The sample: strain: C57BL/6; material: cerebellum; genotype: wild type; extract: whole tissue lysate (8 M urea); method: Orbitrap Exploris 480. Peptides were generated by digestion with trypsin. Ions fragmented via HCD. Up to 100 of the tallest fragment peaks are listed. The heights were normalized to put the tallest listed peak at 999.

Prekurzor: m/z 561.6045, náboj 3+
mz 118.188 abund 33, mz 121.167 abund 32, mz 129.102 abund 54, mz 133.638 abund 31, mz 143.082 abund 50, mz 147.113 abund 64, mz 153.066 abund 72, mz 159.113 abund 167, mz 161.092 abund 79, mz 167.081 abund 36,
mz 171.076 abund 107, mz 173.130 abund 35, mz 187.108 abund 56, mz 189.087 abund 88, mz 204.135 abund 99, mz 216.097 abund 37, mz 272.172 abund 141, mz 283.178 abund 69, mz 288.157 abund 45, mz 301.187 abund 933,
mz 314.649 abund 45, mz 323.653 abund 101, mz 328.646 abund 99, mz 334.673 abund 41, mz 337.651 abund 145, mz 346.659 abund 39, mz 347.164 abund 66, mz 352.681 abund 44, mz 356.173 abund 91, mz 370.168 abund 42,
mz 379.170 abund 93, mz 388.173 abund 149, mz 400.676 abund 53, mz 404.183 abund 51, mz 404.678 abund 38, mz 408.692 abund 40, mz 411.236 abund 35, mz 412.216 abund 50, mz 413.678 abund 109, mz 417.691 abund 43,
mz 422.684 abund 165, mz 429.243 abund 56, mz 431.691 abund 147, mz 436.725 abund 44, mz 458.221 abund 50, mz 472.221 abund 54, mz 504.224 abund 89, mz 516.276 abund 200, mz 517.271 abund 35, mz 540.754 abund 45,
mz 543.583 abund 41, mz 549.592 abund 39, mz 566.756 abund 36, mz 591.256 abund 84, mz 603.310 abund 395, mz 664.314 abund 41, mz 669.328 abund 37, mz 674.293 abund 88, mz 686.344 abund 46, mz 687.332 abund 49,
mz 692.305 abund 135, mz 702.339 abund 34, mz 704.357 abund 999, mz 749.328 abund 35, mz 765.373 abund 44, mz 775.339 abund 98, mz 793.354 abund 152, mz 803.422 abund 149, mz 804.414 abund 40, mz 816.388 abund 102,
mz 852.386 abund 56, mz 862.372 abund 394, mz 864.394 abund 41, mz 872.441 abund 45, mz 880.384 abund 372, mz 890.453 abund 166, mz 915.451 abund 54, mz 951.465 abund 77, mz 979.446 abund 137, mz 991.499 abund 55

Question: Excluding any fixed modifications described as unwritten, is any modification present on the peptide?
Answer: Yes, namely oxidation on M4.

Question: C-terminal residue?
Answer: Lysine [K].

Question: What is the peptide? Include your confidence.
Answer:
#1 ERAM(ox)STTSVTSSQPGK - confident

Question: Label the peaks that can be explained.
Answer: {"y(7)": 704.357, "y(3)": 301.187, "y(6)": 603.310, "b(8)-H2O": 862.372, "b(8)": 880.384, "y(5)": 516.276, "y(9)": 890.453, "b(7)": 793.354, "y(8)": 803.422, "b(7)-H2O²⁺": 388.173, "b(8)-H2O²⁺": 431.691, "b(6)-H2O²⁺": 337.651, "b(9)": 979.446, "b(6)": 692.305, "internal-ST-H2O": 171.076, "b(8)-CH4SO": 816.388, "y(2)": 204.135, "b(7)-H2O": 775.339, "b(4)": 504.224, "b(6)-H2O": 674.293, "internal-ST": 189.087, "b(5)": 591.256, "internal-ST-CO": 161.092, "y(3)-H2O": 283.178, "y(1)": 147.113, "y(4)": 429.243, "y(2)-NH3": 187.108, "a(8)": 852.386, "y(10)": 991.499, "b(9)-CH4SO": 915.451, "y(1)-H2O": 129.102, "y(4)-NH3": 412.216, "y(7)-NH3": 687.332, "y(7)-H2O": 686.344, "y(9)-H2O": 872.441, "internal-TSV": 288.157, "b(10)²⁺": 540.754, "y(7)²⁺": 352.681, "y(9)-H2O²⁺": 436.725, "b(6)²⁺": 346.659, "internal-SQ": 216.097, "y(4)-H2O": 411.236}

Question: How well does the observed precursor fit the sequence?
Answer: Taking 561.6053 as the calculated m/z, the error equals -1.4 ppm.

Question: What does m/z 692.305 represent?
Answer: The m/z 692.305 peak is b(6), meaning the first 6 residues (ERAMST), charge 1+.